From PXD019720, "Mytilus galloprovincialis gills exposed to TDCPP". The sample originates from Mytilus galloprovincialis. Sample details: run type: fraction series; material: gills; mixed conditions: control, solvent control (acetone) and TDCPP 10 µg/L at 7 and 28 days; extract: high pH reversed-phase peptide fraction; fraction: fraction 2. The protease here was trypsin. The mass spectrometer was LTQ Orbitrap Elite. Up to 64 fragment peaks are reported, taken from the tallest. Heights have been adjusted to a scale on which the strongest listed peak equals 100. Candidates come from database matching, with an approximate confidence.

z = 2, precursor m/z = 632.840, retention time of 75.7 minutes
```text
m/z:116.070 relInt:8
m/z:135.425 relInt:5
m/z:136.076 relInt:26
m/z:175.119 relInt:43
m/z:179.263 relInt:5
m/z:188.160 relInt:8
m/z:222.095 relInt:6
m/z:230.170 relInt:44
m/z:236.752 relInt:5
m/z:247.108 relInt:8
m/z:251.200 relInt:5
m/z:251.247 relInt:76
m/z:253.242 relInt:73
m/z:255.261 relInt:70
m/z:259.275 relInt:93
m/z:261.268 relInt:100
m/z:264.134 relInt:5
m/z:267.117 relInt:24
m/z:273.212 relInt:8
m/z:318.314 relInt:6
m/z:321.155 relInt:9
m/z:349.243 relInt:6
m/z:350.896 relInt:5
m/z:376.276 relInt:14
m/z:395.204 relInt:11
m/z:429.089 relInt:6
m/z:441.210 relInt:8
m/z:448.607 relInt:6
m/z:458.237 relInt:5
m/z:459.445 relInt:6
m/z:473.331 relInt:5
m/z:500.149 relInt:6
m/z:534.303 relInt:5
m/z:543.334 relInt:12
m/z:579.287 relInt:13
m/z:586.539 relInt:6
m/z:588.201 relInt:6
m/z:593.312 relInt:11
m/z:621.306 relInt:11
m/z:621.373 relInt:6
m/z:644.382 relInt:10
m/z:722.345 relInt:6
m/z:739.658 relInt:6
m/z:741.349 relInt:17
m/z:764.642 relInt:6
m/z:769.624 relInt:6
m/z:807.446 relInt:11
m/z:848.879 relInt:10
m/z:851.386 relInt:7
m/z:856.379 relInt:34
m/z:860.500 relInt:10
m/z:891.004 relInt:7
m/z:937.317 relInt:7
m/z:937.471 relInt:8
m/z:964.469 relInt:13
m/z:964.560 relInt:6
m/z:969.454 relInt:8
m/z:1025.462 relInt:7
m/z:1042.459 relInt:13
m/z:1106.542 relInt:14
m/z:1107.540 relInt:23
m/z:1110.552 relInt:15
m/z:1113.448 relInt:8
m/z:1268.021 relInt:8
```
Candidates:
1) [TMT6plex]-ALETYPADR (very high)
Modified residues: a TMT 6/10/11-plex tag on the N-terminus | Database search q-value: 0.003 | Protein match: mRNA (guanine-N(7))-methyltransferase (MGAL_10B074667, A0A8B6EWS1) | Precursor neutral mass: 1263.665 Da
Assignments:
136.076	imm Y
175.119	y1
230.170	whole tag
273.212	a1
441.210	y4-NH3
458.237	y4
543.334	b3
621.306	y5
644.382	b4
722.345	y6
807.446	b5
851.386	y7
964.469	y8